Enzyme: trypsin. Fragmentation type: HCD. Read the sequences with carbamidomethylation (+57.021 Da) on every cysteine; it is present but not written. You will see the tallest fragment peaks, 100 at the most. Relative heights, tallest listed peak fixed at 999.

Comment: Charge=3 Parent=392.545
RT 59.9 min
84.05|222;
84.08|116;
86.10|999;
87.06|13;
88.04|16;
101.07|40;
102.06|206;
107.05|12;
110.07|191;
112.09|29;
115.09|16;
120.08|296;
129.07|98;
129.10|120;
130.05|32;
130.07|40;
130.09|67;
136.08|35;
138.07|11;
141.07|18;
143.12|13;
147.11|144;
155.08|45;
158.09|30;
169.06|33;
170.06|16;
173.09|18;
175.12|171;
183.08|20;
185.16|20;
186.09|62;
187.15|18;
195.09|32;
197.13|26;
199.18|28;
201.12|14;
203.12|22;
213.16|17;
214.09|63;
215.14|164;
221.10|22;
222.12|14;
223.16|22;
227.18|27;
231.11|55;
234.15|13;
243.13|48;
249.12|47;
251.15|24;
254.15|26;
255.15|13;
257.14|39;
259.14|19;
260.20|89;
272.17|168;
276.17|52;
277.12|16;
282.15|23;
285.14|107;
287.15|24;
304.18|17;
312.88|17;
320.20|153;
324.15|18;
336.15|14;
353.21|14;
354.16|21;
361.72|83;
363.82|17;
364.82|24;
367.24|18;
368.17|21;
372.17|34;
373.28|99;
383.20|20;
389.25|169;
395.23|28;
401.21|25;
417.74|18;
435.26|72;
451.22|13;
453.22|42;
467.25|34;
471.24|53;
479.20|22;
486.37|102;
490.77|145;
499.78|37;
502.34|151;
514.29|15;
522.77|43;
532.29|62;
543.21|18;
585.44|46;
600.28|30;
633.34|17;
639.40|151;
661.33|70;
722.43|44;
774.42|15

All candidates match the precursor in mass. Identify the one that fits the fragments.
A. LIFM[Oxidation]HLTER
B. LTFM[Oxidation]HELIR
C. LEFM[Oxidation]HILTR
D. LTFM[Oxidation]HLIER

Option C: LEFM[Oxidation]HILTR.

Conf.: very high
What each peak is: 86.10 L/I immonium, 120.08 F immonium, 84.05 E-H2O immonium, 102.06 E immonium, 110.07 H immonium, 175.12 y1, 389.25 y3, 215.14 a2, 320.20 y5²⁺, 639.40 y5, 502.34 y4, 435.26 y7-CH4SO²⁺, 276.17 y2, 243.13 b2, 249.12 internal-EF-CO, 722.43 y6-CH4SO, 522.77 y8-H2O²⁺, 467.25 y7²⁺, 158.09 y1-NH3, 112.09 R-NH3 immonium, 199.18 internal-IL-CO, 227.18 internal-IL, 251.15 internal-HI, 223.16 internal-HI-CO, 259.14 y2-NH3, 277.12 internal-EF